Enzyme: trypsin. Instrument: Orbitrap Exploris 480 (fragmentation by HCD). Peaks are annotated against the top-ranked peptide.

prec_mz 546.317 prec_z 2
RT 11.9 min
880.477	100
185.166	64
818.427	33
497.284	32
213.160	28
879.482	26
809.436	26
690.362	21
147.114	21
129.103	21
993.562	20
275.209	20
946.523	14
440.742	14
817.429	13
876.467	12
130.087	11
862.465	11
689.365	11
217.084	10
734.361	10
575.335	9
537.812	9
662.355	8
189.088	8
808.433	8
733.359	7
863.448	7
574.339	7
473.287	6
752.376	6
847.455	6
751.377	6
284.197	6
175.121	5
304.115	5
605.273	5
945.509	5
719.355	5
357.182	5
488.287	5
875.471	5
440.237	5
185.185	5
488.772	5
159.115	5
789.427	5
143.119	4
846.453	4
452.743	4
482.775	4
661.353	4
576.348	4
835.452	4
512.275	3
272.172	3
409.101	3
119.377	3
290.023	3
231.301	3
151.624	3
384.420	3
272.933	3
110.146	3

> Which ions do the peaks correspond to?
129.10 -> y1-H2O, 130.09 -> y1-NH3, 147.11 -> y1, 185.17 -> a2, 213.16 -> b2, 275.21 -> y2, 284.20 -> b3, 440.24 -> y7²⁺, 661.35 -> y5, 789.43 -> a7, 808.43 -> y6, 817.43 -> b7, 879.48 -> y7, 945.51 -> b8

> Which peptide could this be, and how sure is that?
VLAFDRDKK
Estimated probability: 0.98
Other possibilities: -

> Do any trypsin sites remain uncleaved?
After R6 and K8; 2 in total.